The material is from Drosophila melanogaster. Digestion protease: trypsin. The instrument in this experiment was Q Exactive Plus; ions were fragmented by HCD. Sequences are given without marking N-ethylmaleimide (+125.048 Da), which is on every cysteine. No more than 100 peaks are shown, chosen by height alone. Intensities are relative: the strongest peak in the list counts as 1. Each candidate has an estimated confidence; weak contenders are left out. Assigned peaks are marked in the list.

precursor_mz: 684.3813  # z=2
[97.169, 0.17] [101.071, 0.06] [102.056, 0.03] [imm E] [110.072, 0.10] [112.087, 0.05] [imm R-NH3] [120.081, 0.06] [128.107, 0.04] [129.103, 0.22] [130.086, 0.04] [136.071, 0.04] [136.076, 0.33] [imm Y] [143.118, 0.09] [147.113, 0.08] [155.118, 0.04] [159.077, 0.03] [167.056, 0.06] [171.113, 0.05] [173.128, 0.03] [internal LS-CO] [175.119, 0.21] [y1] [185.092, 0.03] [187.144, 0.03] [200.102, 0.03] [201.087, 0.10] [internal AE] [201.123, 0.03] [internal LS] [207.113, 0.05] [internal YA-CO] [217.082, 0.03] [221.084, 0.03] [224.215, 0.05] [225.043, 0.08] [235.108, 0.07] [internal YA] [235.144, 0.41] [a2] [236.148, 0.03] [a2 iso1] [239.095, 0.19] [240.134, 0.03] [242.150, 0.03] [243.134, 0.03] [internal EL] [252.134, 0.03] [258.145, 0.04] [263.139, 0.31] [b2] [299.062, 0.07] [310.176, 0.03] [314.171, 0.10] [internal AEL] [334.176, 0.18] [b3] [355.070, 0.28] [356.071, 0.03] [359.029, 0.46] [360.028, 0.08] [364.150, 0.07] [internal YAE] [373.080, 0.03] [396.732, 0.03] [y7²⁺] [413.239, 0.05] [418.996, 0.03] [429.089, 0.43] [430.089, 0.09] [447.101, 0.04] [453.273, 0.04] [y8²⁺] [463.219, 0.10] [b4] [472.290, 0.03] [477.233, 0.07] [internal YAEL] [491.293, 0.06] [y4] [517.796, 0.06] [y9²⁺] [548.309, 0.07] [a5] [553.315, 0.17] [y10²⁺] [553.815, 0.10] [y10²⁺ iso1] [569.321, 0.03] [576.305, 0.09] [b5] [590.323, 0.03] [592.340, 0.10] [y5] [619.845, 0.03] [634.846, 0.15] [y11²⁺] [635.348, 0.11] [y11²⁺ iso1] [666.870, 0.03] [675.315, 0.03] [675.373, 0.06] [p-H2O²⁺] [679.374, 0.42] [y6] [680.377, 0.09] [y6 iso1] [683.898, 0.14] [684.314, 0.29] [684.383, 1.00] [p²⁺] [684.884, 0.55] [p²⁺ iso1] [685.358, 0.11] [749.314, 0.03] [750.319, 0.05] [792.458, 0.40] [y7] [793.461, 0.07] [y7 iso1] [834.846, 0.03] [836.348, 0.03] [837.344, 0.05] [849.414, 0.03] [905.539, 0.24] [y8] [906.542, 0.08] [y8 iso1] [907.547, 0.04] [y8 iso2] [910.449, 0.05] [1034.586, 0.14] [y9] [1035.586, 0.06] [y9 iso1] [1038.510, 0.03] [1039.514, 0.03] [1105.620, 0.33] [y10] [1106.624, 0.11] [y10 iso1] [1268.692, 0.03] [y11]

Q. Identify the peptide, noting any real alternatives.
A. VYAELLSTSTKR
Reliability: 0.99

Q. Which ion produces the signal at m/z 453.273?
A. m/z 453.273 corresponds to y8²⁺, i.e. the last 8 residues (LLSTSTKR), charge 2+.

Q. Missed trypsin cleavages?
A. The number of missed sites is 1: after K11.

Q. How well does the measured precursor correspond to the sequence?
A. By calculation the m/z is 684.3801, which means an error of +1.8 ppm.

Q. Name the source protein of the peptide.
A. Short stop, isoform H (shot, A1Z9J3), residues 672 to 683.